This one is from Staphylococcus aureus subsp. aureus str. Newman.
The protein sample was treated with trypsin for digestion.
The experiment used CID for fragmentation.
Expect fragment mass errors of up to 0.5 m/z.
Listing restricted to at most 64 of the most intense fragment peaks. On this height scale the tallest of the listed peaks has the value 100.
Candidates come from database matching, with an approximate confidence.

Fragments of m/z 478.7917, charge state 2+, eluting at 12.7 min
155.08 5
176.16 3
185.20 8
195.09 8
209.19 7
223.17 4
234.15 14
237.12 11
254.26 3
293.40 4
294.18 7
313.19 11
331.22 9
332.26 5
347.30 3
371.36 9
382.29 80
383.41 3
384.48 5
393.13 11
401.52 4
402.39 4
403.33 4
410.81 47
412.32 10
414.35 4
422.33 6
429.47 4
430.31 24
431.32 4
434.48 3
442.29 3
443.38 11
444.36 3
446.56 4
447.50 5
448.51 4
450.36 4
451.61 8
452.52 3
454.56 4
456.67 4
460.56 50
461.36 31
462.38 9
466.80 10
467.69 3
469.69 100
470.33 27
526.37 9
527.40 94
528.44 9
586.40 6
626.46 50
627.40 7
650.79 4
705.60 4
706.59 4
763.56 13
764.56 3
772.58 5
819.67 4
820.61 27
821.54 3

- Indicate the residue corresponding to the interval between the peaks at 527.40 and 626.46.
  The gap comes to 99.06. The residue that fits is valine (V), residue mass 99.07.

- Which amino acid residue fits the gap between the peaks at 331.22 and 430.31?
  Peak-to-peak difference 99.09; matches valine (V), residue mass 99.07.

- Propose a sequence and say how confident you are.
  K[Label:13C(6)15N(2)]GHVGVVSR[Label:13C(6)15N(4)]
Confidence: near certain, 99%

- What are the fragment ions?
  [(176.16, "b2-H2O"), (185.20, "y1"), (254.26, "y2-H2O"), (313.19, "b3-H2O"), (331.22, "b3"), (371.36, "y3"), (382.29, "y7++"), (410.81, "y8++"), (412.32, "b4-H2O"), (430.31, "b4"), (431.32, "b4 iso1"), (469.69, "p-H2O++"), (527.40, "y5"), (528.44, "y5 iso1"), (586.40, "b6"), (626.46, "y6"), (627.40, "y6 iso1"), (763.56, "y7"), (764.56, "y7 iso1"), (772.58, "b8"), (820.61, "y8"), (821.54, "y8 iso1")]

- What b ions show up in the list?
  b3, b4, b6 and b8.

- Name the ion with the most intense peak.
  Assignment for m/z 469.69: p-H2O++, i.e. the whole peptide after loss of water.